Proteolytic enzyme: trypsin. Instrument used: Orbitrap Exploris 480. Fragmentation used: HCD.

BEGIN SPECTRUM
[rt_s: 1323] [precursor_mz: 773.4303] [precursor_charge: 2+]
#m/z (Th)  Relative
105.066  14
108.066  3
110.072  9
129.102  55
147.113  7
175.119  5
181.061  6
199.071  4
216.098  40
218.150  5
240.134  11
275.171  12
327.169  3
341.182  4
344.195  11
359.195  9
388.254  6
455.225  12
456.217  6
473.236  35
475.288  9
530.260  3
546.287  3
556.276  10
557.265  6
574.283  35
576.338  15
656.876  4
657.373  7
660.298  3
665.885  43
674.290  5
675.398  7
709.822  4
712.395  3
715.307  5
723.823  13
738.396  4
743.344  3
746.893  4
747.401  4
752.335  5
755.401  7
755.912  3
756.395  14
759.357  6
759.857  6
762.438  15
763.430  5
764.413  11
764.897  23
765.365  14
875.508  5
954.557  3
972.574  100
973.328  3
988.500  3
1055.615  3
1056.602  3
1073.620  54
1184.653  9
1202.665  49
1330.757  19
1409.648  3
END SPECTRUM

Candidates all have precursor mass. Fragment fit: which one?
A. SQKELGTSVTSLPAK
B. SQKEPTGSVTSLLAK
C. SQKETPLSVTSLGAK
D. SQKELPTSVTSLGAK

SQKETPLSVTSLGAK, option C. b and y ions with a match: 9 for A, 10 for B, 17 for C and 15 for D.

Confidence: high
Peak labels: 972.574 is y10, 129.102 is y1-H2O, 1073.620 is y11, 1202.665 is y12, 665.885 is y13^2+, 216.098 is b2, 574.283 is b5, 473.236 is b4, 1330.757 is y13, 576.338 is y6, 762.438 is y8, 275.171 is y3, 455.225 is b4-H2O, 344.195 is b3, 556.276 is b5-H2O, 359.195 is internal KET, 1184.653 is y12-H2O, 475.288 is y5, 657.373 is y13-NH3^2+, 675.398 is y7, 147.113 is y1, 388.254 is y4, 218.150 is y2, 199.071 is b2-NH3, 656.876 is y13-H2O^2+, 341.182 is internal KET-H2O, 546.287 is a5, 327.169 is b3-NH3, 1056.602 is y11-NH3, 954.557 is y10-H2O, 1055.615 is y11-H2O